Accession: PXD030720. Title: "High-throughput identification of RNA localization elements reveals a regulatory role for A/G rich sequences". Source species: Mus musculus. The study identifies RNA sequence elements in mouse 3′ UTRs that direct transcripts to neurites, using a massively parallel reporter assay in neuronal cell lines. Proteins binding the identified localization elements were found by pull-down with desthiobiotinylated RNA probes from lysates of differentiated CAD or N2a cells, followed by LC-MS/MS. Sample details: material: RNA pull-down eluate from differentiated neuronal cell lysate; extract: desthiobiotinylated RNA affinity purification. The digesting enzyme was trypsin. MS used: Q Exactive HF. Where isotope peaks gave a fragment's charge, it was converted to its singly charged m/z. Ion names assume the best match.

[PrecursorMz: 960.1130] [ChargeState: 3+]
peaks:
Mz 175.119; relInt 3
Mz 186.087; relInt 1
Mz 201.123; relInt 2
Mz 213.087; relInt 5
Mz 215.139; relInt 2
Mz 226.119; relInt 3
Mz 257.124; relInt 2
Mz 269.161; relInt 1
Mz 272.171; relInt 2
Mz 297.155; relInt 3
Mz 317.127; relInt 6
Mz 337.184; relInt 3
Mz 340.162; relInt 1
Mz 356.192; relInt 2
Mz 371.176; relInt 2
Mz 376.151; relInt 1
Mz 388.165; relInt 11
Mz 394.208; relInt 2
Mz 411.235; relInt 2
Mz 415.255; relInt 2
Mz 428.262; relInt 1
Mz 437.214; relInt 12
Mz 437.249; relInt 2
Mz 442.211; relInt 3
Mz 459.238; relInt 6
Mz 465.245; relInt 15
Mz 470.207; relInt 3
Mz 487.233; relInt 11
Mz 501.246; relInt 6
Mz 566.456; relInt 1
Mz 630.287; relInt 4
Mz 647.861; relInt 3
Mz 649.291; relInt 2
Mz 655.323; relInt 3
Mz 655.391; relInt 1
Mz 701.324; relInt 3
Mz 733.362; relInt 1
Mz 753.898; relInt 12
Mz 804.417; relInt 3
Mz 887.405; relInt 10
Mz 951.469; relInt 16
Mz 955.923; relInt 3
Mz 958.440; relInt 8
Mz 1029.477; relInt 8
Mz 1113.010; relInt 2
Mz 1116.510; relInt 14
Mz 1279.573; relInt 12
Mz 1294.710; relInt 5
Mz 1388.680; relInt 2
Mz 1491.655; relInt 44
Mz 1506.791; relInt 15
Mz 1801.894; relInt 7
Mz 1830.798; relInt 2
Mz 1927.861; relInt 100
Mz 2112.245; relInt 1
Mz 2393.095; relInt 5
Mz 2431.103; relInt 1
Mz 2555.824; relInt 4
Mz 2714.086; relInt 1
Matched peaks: 175.119 (y1 +R); 501.246 (y3 +YY); 630.287 (y4 +E); 701.324 (y5 +A); 887.405 (y6 +W); 958.440 (y7 +A); 1029.477 (y8 +A); 1116.510 (y9 +S); 1279.573 (y10 +Y); 1491.655 (y12 +PD); 1830.798 (y16); 1927.861 (y17 +P); 317.127 (b3 +MGQ); 388.165 (b4 +A); 487.233 (b5 +V); 655.323 (b7 +PA); 951.469 (b11); 955.923 (y17-NH3^2); 470.207 (b5-NH3); 459.238 (a5); 186.087 (internal GQ); 213.087 (internal PD); 226.119 (internal QP); 257.124 (internal GQA); 297.155 (internal APAG); 337.184 (internal PAPA); 340.162 (internal PGGQ); 356.192 (internal GQAV); 376.151 (internal PDY); 394.208 (internal PAPAG); 437.214 (internal PPGGQ); 465.245 (internal PAPAGA)
Leading candidate: MGQAVPAPAGAPPGGQPDYSAAWAEYYR, 0.99
PTMs: none
Calculated mass: 2877.3181 Da
Explained intensity: 79%
Bond coverage: 16 of 27
Protein: Far upstream element-binding protein 1 (Fubp1, Q91WJ8)